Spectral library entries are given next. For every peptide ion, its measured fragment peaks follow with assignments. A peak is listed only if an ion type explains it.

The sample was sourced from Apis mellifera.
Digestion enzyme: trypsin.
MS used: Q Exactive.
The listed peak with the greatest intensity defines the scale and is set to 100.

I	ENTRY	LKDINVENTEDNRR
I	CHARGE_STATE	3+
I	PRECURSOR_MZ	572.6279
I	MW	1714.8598
1474.686 ... 100 "y12"
1359.660 ... 50 "y11"
1246.575 ... 24 "y10"
1602.790 ... 18 "y13"
1457.667 ... 11 "y12-17"
175.119 ... 11 "y1"
1016.444 ... 11 "y8-17"
201.123 ... 10 "DI-28 internal"
904.417 ... 8 "y7"
343.160 ... 8 "DIN internal"
445.262 ... 7 "y3"
1229.536 ... 6 "y10-17"
229.117 ... 6 "DI internal"
1132.534 ... 6 "y9"
887.395 ... 6 "y7-17"
357.211 ... 5 "b3"
1033.462 ... 5 "y8"
186.123 ... 4 "NV-28 internal"
1341.651 ... 4 "y11-18"
223.134 ... 3 "y3(2+)"
228.134 ... 3 "IN internal"
242.186 ... 3 "b2"
773.352 ... 3 "y6-17"
428.238 ... 2 "y3-17"
793.383 ... 2 "y13-17(2+)"
1115.505 ... 2 "y9-17"
214.118 ... 2 "NV internal"
442.232 ... 2 "DINV internal"
672.310 ... 2 "y5-17"
230.077 ... 2 "DN internal"
244.129 ... 2 "KD internal"
244.093 ... 2 "EN internal"
225.159 ... 2 "b2-17"
444.202 ... 1 "y7-17(2+)"
112.087 ... 1 "Imm-R-17"
Match confidence: 99%

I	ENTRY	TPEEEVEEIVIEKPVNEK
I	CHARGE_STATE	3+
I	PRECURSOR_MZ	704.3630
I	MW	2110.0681
586.318 ... 100 "y5"
956.544 ... 71 "y8"
129.102 ... 48 "y1-18"
943.380 ... 47 "b8"
843.453 ... 38 "y7"
714.403 ... 30 "y6"
259.092 ... 24 "EE internal"
147.113 ... 21 "y1"
1055.610 ... 16 "y9"
199.107 ... 13 "b2"
171.112 ... 12 "a2"
258.144 ... 12 "y2-18"
1168.687 ... 11 "y10"
814.337 ... 11 "b7"
241.081 ... 10 "EE-18 internal"
685.306 ... 9 "b6"
356.143 ... 9 "PEE internal"
569.287 ... 8 "y5-17"
130.086 ... 8 "y1-17"
227.103 ... 7 "PE internal"
197.128 ... 7 "PV internal"
328.150 ... 7 "b3"
485.183 ... 6 "PEEE internal"
358.161 ... 6 "EEV internal"
169.134 ... 5 "PV-28 internal"
Match confidence: 99%